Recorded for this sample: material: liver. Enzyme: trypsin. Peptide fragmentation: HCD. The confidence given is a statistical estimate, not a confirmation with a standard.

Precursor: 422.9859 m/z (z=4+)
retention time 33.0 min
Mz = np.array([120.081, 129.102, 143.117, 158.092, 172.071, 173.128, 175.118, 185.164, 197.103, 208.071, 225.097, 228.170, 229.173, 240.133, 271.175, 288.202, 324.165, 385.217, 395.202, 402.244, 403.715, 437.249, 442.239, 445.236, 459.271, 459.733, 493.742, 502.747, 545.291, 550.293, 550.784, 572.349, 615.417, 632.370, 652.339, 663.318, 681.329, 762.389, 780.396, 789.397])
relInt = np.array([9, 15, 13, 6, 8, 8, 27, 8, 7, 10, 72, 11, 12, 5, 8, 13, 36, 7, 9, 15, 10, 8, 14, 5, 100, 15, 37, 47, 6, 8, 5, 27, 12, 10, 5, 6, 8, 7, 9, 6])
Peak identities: 175.118 y1 +R; 288.202 y2 +I; 402.244 y3 +N; 459.271 y4 +G; 572.349 y5 +L; 225.097 b2 +SH; 324.165 b3 +V; 437.249 b4 +I; 652.339 b6 +SQ; 789.397 b7 +H; 395.202 b7(2+); 502.747 b9(2+) +QS; 158.092 y1-17; 271.175 y2-17; 385.217 y3-17; 442.239 y4-17; 493.742 b9-18(2+); 197.103 a2; 172.071 int(GN)
Interpretation: SHVISQHQSLLGNIR
Match probability: 0.99
PTMs: none; Chemical formula: C72H121N25O22; Calculated mass: 1687.9118 Da; Mass error: +1.6 ppm; Backbone bonds with an ion: 11 of 14; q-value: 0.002; Termini: one end was not made by the enzyme; Order not fixed by the main ion series: S1-H2, S5-Q6, Q8-S9